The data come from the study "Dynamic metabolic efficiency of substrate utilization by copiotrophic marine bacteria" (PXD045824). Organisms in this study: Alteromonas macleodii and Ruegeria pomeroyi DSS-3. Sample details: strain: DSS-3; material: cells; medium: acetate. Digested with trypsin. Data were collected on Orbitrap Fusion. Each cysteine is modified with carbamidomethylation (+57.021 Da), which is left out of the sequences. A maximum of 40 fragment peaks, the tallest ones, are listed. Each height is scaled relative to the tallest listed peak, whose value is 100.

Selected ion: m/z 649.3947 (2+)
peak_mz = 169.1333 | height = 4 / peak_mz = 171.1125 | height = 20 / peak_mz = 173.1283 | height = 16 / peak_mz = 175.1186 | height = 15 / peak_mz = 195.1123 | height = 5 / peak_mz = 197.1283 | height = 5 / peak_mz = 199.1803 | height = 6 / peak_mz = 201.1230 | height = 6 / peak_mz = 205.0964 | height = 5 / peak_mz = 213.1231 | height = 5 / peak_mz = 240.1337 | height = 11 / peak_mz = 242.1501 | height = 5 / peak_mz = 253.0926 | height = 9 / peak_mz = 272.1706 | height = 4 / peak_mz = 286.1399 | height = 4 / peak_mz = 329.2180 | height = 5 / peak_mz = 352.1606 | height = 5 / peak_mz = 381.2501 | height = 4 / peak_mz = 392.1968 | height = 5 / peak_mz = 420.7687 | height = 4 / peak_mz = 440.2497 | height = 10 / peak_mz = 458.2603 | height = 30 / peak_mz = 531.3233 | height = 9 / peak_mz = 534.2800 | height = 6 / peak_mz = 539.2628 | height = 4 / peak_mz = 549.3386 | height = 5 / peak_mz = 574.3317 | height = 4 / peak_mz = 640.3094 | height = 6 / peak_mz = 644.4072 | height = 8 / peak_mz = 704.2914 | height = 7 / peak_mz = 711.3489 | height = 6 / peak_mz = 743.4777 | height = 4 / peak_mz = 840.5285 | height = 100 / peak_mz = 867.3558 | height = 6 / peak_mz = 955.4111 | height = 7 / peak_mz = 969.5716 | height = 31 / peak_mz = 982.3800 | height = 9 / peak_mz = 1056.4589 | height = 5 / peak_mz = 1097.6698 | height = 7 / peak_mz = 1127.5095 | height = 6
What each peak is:
mz,ion
175.1186,y1 +R
531.3233,y5
644.4072,y6 +L
743.4777,y7 +V
840.5285,y8 +P
420.7687,y8++
969.5716,y9 +E
1097.6698,y10 +K
549.3386,y10++
201.1230,b2 +SL
329.2180,b3 +K
458.2603,b4 +E
440.2497,b4-H2O
173.1283,a2
169.1333,PV-CO internal
197.1283,PV internal
381.2501,PVLA internal
Sequence: SLKEPVLAIATR, probability 99%
Chemical formula: C58H104N16O17
Calculated mass: 1296.7765 Da
Error: -1.3 ppm
Backbone bonds with an ion: 7 of 11
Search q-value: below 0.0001
Taxon: Ruegeria pomeroyi